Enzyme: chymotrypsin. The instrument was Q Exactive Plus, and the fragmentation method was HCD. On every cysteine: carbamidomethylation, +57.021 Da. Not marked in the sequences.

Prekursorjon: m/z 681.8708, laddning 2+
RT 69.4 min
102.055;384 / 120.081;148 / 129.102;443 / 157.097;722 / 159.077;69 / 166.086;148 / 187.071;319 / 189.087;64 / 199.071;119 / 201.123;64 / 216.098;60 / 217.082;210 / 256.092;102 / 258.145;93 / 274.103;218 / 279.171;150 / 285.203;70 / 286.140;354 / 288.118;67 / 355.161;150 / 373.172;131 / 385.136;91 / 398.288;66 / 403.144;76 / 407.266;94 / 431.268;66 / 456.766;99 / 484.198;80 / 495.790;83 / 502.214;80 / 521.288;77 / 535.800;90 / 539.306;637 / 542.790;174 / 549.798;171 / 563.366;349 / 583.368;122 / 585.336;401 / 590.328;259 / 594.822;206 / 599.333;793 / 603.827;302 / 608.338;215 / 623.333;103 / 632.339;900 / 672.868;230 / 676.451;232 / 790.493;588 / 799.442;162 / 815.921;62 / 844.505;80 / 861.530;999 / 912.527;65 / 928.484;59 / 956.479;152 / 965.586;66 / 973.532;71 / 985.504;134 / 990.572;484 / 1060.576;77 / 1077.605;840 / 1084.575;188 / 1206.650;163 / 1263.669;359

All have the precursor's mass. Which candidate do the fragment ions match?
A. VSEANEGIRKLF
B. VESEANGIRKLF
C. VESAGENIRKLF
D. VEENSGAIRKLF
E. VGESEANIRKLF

The answer is E, VGESEANIRKLF. The counts of b and y ions that match are 11 for A, 11 for B, 12 for C, 11 for D and 24 for E.

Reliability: 99%
Annotation:
- 166.086: y1
- 279.171: y2
- 407.266: y3
- 563.366: y4
- 676.451: y5
- 790.493: y6
- 861.530: y7
- 431.268: y7++
- 990.572: y8
- 495.790: y8++
- 1077.605: y9
- 539.306: y9++
- 1206.650: y10
- 603.827: y10++
- 1263.669: y11
- 632.339: y11++
- 157.097: b2
- 286.140: b3
- 373.172: b4
- 502.214: b5
- 956.479: b9
- 1084.575: b10
- 542.790: b10++
- 599.333: b11++
- 844.505: y7-NH3
- 1060.576: y9-NH3
- 594.822: y10-H2O++
- 623.333: y11-H2O++
- 355.161: b4-H2O
- 590.328: b11-H2O++
- 129.102: a2
- 258.145: a3
- 928.484: a9
- 672.868: precursor-H2O++
- 159.077: internal GE-CO
- 187.071: internal GE
- 189.087: internal ES-CO
- 199.071: internal ES-H2O
- 217.082: internal ES
- 256.092: internal GES-H2O
- 274.103: internal GES
- 285.203: internal RK
- 288.118: internal SEA
- 398.288: internal IRK
- 403.144: internal GESE
- 102.055: imm. E
- 120.081: imm. F